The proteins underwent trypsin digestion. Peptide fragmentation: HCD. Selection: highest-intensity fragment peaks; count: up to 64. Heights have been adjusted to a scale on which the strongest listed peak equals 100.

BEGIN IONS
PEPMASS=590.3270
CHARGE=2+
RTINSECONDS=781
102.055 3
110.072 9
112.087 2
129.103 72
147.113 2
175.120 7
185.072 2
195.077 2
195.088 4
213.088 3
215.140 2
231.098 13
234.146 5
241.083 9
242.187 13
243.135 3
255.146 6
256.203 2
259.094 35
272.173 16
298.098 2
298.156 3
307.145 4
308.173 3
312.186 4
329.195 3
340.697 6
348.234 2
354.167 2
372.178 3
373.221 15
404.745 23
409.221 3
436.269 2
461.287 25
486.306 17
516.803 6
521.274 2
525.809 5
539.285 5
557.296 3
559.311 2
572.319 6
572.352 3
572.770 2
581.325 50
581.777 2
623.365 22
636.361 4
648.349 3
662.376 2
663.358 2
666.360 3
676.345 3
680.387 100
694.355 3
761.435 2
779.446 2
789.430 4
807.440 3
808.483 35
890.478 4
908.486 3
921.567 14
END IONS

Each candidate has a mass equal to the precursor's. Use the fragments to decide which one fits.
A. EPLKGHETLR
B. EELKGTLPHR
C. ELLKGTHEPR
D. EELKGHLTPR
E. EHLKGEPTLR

Candidate D. In terms of matched b and y ions, the counts are 2 for A, 13 for B, 6 for C, 19 for D and 5 for E.

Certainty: confident
Assignments:
y1 +R: 175.12
y2 +P: 272.17
y3 +T: 373.22
y4 +L: 486.31
y5 +H: 623.37
y5++: 312.19
y6 +G: 680.39
y6++: 340.70
y7 +K: 808.48
y7++: 404.75
y8 +L: 921.57
y8++: 461.29
y9++ +E: 525.81
b2 +EE: 259.09
b3 +L: 372.18
b5 +KG: 557.30
b6 +H: 694.36
b7 +L: 807.44
b8 +T: 908.49
y2-NH3: 255.15
y6-H2O: 662.38
y6-NH3: 663.36
y9-H2O++: 516.80
b2-H2O: 241.08
b3-H2O: 354.17
b5-H2O: 539.29
b6-H2O: 676.35
b7-H2O: 789.43
b8-H2O: 890.48
a1: 102.06
a2: 231.10
a6: 666.36
a7: 779.45
prec-H2O++: 581.33
internal-GH: 195.09
internal-LT: 215.14
internal-LK: 242.19
internal-EL: 243.14
internal-GHL: 308.17
internal-GHLT: 409.22
internal-LKGH: 436.27
imm(H): 110.07
imm(R-NH3): 112.09